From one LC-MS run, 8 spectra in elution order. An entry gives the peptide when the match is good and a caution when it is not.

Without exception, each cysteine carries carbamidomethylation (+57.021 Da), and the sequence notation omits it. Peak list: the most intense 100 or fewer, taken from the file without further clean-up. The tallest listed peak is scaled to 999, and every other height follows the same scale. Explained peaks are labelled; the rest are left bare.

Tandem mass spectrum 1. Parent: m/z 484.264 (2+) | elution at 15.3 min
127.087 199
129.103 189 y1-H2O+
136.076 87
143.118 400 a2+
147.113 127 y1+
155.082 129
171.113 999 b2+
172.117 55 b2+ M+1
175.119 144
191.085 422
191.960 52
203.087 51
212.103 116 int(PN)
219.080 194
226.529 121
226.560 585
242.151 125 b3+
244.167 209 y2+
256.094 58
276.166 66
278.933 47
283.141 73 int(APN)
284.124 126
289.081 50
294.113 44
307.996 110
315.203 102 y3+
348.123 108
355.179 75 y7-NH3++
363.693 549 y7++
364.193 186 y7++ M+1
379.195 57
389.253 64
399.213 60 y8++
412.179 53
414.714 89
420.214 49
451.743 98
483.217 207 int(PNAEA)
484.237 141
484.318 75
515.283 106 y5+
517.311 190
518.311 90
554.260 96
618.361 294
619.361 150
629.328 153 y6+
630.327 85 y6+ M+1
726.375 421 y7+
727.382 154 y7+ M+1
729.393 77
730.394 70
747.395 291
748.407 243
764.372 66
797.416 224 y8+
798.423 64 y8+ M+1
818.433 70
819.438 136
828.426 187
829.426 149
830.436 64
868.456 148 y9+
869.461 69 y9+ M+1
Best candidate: VAAPNAEAPK, firm
Likely interfering peptide: M[+15.9949]AETGALTR/2 at m/z 483.24, with y1+ 175.12, b2+ 219.08, y2+ 276.17, b3+ 348.12, y3+ 389.25, y5+ 517.31, y6+ 618.36, y7+ 747.40, y8+ 818.43

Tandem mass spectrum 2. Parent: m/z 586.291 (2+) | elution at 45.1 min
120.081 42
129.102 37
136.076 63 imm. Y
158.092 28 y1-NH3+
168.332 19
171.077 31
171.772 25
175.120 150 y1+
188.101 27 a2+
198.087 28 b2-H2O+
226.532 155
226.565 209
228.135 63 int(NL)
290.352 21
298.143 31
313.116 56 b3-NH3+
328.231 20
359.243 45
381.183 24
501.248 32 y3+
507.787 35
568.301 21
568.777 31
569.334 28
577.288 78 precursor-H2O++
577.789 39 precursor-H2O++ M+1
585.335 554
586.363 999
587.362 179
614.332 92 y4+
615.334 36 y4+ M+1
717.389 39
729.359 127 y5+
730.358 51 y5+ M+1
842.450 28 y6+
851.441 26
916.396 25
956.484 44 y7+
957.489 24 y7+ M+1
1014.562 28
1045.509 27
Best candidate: QSNLDLYYR, firm

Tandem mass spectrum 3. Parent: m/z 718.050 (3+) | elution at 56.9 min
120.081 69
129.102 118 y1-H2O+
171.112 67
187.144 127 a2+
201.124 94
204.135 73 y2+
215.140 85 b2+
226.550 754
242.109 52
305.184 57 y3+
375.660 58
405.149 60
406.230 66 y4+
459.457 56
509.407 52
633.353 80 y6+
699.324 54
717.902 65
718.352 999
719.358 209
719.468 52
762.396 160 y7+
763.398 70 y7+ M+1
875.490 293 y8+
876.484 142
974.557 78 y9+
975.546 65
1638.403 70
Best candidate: LTVTASSTTSGTAVIENLTTGK, good

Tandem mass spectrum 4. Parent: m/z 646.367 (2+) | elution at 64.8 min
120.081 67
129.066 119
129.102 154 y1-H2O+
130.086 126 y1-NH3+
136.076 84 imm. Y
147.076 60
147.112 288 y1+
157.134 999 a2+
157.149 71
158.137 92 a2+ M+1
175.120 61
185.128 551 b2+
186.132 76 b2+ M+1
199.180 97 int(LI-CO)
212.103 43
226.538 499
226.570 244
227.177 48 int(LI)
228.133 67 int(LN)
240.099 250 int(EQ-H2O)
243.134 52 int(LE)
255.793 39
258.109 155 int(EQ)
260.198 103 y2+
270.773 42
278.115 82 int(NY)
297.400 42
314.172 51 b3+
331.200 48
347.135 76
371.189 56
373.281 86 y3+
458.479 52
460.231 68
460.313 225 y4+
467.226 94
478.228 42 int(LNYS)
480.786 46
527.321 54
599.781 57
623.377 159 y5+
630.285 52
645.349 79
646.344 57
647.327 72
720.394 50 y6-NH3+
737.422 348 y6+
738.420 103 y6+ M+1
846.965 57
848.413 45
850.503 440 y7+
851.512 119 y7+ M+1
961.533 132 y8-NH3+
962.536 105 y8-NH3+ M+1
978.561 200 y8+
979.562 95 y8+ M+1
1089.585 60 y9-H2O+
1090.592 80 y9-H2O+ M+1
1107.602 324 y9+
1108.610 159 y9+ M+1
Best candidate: ALEQLNYSLIK, firm

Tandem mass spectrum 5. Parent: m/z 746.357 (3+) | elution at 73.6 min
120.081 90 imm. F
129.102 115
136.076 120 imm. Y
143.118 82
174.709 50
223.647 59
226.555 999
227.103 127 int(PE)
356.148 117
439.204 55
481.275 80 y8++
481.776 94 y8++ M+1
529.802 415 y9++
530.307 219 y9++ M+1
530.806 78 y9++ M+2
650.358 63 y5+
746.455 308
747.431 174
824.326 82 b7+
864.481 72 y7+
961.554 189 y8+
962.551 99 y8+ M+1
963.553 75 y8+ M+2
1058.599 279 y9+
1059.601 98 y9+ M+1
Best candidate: ITCGDNYPEEPPTIQFISR, good

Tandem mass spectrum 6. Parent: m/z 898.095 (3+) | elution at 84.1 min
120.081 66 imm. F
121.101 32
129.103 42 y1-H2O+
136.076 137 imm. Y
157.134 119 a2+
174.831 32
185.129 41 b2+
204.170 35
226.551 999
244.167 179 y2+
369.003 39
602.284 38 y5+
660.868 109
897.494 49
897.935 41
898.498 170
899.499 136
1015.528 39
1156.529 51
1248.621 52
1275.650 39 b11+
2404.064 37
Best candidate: AIDYLNTRDNVYVFDGYAGWDPK, tentative

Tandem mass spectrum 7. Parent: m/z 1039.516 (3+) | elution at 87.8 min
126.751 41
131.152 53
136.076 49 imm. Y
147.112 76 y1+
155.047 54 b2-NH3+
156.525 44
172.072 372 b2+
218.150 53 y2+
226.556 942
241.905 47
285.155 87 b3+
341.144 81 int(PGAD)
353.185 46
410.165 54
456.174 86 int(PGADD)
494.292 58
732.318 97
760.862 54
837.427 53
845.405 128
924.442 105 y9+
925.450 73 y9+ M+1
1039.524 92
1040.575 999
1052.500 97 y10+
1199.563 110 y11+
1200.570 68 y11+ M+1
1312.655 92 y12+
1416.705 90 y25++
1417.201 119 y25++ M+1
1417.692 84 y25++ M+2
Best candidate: GNLPGADDLYIKQYQQLFQSGQFSEAAK, good

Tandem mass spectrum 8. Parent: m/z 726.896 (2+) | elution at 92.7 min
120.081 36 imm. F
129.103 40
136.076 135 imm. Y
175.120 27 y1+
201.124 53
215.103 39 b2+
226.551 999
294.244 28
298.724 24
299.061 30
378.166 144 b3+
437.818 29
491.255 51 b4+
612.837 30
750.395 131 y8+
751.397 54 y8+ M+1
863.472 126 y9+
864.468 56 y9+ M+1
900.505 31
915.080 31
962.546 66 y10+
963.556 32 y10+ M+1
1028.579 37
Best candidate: DVYLVIGGSGFLGR, good

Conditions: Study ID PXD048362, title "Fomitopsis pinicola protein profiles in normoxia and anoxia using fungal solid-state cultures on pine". Organism: Fomitopsis pinicola. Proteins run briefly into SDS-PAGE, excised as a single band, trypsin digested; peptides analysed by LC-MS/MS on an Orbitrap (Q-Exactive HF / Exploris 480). Enzymatic digestion was performed using trypsin. The mass spectrometer was Orbitrap Exploris 480.